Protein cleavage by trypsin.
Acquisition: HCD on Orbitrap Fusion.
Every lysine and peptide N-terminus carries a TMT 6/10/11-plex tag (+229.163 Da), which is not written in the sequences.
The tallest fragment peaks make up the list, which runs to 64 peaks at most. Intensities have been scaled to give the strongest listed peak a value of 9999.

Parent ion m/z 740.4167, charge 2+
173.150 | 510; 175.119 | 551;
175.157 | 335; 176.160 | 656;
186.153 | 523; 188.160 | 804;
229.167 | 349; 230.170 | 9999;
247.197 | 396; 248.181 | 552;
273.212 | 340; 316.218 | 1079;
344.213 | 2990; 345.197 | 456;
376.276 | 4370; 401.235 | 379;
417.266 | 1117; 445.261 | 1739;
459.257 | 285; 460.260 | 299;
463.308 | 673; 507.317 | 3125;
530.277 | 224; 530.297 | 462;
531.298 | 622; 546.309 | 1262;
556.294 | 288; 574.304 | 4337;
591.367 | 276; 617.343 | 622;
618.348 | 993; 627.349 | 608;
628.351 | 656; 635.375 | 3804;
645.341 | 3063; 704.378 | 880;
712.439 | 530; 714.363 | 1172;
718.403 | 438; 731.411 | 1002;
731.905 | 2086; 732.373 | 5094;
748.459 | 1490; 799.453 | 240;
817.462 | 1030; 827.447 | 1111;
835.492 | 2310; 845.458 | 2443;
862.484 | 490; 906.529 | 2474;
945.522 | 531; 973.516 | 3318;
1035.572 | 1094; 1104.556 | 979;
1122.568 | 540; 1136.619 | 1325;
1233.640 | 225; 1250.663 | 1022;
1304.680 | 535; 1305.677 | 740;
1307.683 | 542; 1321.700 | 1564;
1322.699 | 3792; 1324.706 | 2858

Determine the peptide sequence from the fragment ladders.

The neutral mass is 1478.819 Da for the 2+ precursor at m/z 740.4167.

Here is the y series, read from the C-terminus and starting from water plus a proton (19.018):
y1 376.276: +357.258 = K(+229.16)
y2 507.317: +131.041 = M
y3 635.375: +128.058 = Q
y4 748.459: +113.084 = L/I
y5 835.492: +87.033 = S
y6 906.529: +71.037 = A
y7 1035.572: +129.043 = E
y8 1136.619: +101.047 = T
How far from the last y ion to MH+? 343.21 = N with the terminal +229.16

b ladder as read from the N-terminus, with a proton (1.007) as the base:
b1 344.213: +343.206 = N with the terminal +229.16
b2 445.261: +101.048 = T
b3 574.304: +129.043 = E
b4 645.341: +71.037 = A
b5 732.373: +87.032 = S
b6 845.458: +113.085 = L/I
b7 973.516: +128.058 = Q
b8 1104.556: +131.040 = M
Beyond the last b ion, up to the whole peptide (MH+, less water): 357.26 = K(+229.16)

The spectrum is assigned to NTEASIQMK, calculated mass 1478.817 Da. Note that the steps do not separate L from I.

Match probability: 99%
Ions assigned: 230.170: intact tag; 316.218: a1+; 344.213: b1+; 376.276: y1+; 417.266: a2+; 445.261: b2+; 507.317: y2+; 546.309: a3+; 556.294: b3-H2O+; 574.304: b3+; 617.343: a4+; 618.348: y3-NH3+; 635.375: y3+; 645.341: b4+; 704.378: a5+; 714.363: b5-H2O+; 731.411: precursor-H2O++; 731.905: precursor-NH3++; 732.373: b5+; 748.459: y4+; 817.462: a6+; 827.447: b6-H2O+; 835.492: y5+; 845.458: b6+; 906.529: y6+; 945.522: a7+; 973.516: b7+; 1035.572: y7+; 1104.556: b8+; 1136.619: y8+